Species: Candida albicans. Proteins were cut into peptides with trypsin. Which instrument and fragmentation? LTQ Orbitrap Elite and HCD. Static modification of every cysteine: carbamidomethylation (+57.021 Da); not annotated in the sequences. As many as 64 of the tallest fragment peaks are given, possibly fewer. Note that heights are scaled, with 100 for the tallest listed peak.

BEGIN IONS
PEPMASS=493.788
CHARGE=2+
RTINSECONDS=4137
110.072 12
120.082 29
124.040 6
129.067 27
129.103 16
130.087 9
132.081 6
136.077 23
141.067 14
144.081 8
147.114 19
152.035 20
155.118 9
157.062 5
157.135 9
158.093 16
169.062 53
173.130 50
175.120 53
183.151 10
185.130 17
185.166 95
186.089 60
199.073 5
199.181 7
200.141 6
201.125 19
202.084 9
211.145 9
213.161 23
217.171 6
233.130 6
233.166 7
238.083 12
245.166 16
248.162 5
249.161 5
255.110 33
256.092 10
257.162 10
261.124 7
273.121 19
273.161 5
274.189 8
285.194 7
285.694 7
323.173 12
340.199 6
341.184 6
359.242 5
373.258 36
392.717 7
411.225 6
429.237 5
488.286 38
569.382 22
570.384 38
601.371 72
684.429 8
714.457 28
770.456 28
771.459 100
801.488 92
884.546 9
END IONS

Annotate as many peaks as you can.
m/z 175.120: y1 +R
m/z 274.189: y2 +V
m/z 373.258: y3 +V
m/z 488.286: y4 +D
m/z 601.371: y5 +I
m/z 714.457: y6 +I
m/z 801.488: y7 +S
m/z 186.089: b2 +GQ
m/z 273.121: b3 +S
m/z 257.162: y2-NH3
m/z 169.062: b2-NH3
m/z 255.110: b3-H2O
m/z 256.092: b3-NH3
m/z 158.093: a2
m/z 429.237: int. SIID

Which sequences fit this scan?
GQSIIDVVR - secure

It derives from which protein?
Vesicular-fusion protein SEC18 (SEC18, P34732), residues 578 to 586.

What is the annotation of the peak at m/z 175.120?
m/z 175.120 represents y1, namely the last residue (R), charge 1+.

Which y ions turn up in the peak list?
y1, y2, y3, y4, y5, y6 and y7.